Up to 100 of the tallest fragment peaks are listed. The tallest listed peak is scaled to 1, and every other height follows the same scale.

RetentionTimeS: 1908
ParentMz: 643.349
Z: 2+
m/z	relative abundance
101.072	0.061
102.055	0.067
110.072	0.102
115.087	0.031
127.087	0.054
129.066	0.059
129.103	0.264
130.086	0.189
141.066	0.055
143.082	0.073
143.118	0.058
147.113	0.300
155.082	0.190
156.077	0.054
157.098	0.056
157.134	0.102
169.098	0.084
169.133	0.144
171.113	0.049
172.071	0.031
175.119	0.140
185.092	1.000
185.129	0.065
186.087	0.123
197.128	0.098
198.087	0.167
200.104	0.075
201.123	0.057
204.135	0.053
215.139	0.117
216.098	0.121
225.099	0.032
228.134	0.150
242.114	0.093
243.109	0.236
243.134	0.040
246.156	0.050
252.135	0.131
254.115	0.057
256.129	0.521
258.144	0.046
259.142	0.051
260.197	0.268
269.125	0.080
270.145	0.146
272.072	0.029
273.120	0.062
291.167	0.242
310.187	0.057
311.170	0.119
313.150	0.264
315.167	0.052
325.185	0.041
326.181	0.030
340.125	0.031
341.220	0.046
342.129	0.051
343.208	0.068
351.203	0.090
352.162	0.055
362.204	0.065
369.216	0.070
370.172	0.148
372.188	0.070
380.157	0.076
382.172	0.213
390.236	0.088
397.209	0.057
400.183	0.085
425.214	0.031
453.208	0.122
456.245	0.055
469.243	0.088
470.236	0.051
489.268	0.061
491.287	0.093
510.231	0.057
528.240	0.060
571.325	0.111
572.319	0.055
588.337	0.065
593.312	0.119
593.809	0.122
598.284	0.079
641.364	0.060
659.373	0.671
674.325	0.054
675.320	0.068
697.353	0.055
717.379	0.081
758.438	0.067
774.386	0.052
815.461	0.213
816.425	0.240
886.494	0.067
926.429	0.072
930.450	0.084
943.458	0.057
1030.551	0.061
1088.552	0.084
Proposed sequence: (+42.01)-AAAGSAGVPATVSGK
Posterior probability: 0.99
Modified residues: acetylation on the N-terminus; Chemical formula: C54H92N16O20; Calculated monoisotopic mass: 1284.6674 Da; Explained intensity: 56%; Organism: Felis catus; Neutral mass: 1284.683 Da
Marked peaks:
185.09  b2
659.37  y7
256.13  b3
147.11  y1
129.10  y1-H2O
313.15  b4
291.17  y3
382.17  b5-H2O
815.46  y9
130.09  y1-NH3
198.09  int AGS-H2O
228.13  a3
270.15  int PAT
252.14  int PAT-H2O
453.21  b6-H2O
216.10  int AGS
491.29  y5
390.24  y4
400.18  b5
169.10  int PA
200.10  int AAG
143.08  int AA
369.22  int VPAT
372.19  a5
758.44  y8
886.49  y10
273.12  int GSAG
101.07  int AG-CO
1030.55  y12
641.36  y7-H2O
528.24  b7
129.07  int AG
510.23  b7-H2O
201.12  int TV
157.10  a2
456.25  int PATVS
204.14  y2
315.17  int SAGV
325.19  int AGVP
115.09  int AA-CO
Probably mixed in: VPGSQVEVNDIK, 2+, precursor 642.85. Ions: b2 197.13, y2 260.20, b5 469.24, y4 489.27, y5 588.34, b7 697.35, y6 717.38, y10 1088.55

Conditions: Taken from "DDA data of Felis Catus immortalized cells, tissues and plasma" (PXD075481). Sample: Felis catus. Recorded for this sample: material: brain tissue; health: healthy. Enzyme: trypsin. Instrument: Q Exactive HF; fragmentation: HCD.